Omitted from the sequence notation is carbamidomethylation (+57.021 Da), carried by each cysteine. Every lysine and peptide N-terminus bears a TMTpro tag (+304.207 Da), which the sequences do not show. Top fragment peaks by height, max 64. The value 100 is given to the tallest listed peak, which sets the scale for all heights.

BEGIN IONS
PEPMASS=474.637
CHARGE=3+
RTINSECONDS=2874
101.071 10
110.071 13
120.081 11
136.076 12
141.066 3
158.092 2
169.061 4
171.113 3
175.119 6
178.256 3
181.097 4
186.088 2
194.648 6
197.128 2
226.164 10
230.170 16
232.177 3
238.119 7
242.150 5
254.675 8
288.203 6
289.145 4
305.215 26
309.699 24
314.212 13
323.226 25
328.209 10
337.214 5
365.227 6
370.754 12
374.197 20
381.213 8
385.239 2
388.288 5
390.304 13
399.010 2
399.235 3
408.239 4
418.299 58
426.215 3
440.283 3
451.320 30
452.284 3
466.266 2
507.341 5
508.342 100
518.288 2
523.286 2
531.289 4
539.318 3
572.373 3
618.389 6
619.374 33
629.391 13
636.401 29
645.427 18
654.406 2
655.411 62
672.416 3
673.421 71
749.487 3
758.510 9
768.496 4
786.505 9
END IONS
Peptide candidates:
* LGPTLQGK, probability 0.99
Modifications: only the fixed ones
Chemical formula: C52[13C]14H114N12[15N]4O17
Explained intensity: 64%
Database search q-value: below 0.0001
Protein match: Glycogen debranching enzyme (Agl, F8VPN4)
Observed mass: 1420.889 Da
Residues the ladder does not order: G2-P3
Ion assignments: 508.34 -> y2 | 673.42 -> b4 | 655.41 -> b4-H2O | 418.30 -> b1 | 619.37 -> y3-NH3 | 451.32 -> y1 | 636.40 -> y3 | 305.22 -> intact tag | 645.43 -> a4 | 390.30 -> a1 | 226.16 -> y1²⁺ | 101.07 -> Imm-Q | 758.51 -> a5 | 786.51 -> b5 | 254.68 -> y2²⁺ | 618.39 -> y3-H2O | 242.15 -> internal LQ | 768.50 -> b5-H2O | 749.49 -> y4 | 572.37 -> b3 | 186.09 -> internal QG | 158.09 -> internal QG-CO

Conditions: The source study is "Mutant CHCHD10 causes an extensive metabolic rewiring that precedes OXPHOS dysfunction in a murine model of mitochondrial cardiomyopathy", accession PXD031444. Organism(s): Mus musculus. Digestion protease: trypsin. Instrument = Orbitrap Fusion Lumos; fragmentation = HCD.